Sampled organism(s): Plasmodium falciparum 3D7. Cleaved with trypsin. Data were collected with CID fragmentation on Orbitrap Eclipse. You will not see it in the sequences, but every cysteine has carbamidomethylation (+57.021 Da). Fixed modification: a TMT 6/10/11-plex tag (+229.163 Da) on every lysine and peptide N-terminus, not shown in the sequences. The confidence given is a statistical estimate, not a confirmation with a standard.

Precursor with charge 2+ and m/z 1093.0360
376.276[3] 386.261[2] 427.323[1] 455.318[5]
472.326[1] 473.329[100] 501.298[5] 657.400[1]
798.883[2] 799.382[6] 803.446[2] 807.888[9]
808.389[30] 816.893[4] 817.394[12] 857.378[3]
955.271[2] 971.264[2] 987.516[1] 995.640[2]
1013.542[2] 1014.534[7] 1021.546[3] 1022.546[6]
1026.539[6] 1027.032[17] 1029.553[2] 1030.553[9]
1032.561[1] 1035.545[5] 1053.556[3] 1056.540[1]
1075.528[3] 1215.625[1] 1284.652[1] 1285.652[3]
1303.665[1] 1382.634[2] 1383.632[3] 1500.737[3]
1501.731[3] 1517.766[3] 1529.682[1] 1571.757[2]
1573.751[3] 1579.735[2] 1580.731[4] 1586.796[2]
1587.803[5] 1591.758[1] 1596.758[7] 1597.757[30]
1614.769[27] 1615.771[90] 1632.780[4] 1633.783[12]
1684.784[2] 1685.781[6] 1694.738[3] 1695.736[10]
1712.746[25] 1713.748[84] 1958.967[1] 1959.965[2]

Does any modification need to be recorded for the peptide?
Yes: phosphorylation on S7.

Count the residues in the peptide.
It contains 14 residues.

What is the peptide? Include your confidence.
RDRSENS[Phospho]VENTDPK (good, 90%); else RDRS[Phospho]ENSVENTDPK (speculative, 10%)

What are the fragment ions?
y1+ (376.276); y2-H2O+ (455.318); y2+ (473.329); b2+ (501.298); b3+ (657.400); y5+ (803.446); b12-H3PO4++ (807.888); b6+ (987.516); y7-H2O+ (1013.542); y7-NH3+ (1014.534); b7-H3PO4+ (1056.540); b9-H3PO4+ (1284.652); b9+ (1382.634); y12-H3PO4+ (1586.796); b12-H3PO4+ (1614.769); y12+ (1684.784); b12-H2O+ (1694.738); b12+ (1712.746)

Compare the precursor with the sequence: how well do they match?
The calculated m/z equals 1093.0362; accordingly, the error equals -0.2 ppm.